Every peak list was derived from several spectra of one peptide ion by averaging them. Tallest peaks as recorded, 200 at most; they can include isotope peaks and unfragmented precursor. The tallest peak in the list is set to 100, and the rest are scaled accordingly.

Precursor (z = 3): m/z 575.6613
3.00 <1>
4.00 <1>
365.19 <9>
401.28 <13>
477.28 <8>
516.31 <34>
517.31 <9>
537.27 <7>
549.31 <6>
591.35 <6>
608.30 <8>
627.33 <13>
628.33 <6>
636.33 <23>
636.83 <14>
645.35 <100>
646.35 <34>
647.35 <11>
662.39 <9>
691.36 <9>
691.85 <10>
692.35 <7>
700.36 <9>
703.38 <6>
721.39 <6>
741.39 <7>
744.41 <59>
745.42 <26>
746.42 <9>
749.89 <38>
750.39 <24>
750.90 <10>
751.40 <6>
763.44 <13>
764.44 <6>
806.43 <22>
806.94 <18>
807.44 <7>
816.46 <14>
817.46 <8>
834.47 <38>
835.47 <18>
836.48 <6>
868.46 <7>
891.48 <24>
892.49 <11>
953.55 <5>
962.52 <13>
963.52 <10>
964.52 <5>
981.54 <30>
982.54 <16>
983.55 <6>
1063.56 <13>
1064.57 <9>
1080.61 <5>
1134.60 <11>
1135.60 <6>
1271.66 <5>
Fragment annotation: y(3) 401.28 | y(4) 516.31 | y(5) 645.35 | y(6) 744.41 | y(7) 891.48 | y(8) 962.52 | y(9) 1063.56 | y(10) 1134.60 | y(11) 1271.66 | y(11)++ 636.33 | y(12)++ 700.36 | y(13)++ 749.89 | y(14)++ 806.43 | b(5) 591.35 | b(6) 662.39 | b(7) 763.44 | b(8) 834.47 | b(9) 981.54 | b(10) 1080.61 | y(5)-H2O 627.33 | y(5)-NH3 628.33 | y(12)-H2O++ 691.36 | y(12)-NH3++ 691.85 | b(8)-H2O 816.46 | a(9) 953.55 | int. VQH 365.19 | y(4) iso1 517.31 | y(11)++ iso1 636.83 | y(5) iso1 646.35 | y(5) iso2 647.35 | y(12)-NH3++ iso1 692.35 | y(6) iso1 745.42 | y(6) iso2 746.42 | y(13)++ iso1 750.39 | y(13)++ iso2 750.90 | y(13)++ iso3 751.40 | b(7) iso1 764.44 | y(14)++ iso1 806.94 | y(14)++ iso2 807.44 | b(8)-H2O iso1 817.46 | b(8) iso1 835.47 | b(8) iso2 836.48 | y(7) iso1 892.49 | y(8) iso1 963.52 | y(8) iso2 964.52 | b(9) iso1 982.54 | b(9) iso2 983.55 | y(9) iso1 1064.57 | y(10) iso1 1135.60
Peptide call: LLVQHATAFVEDLIR
Confidence: 99%
Modified residues: none
Theoretical neutral mass: 1723.9621 Da
Intensity explained: 94%
Cleavages seen: 12 of 14
Order not shown by the fragments: L13-R15

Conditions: Sample origin: Zea mays. Ions fragmented via CID.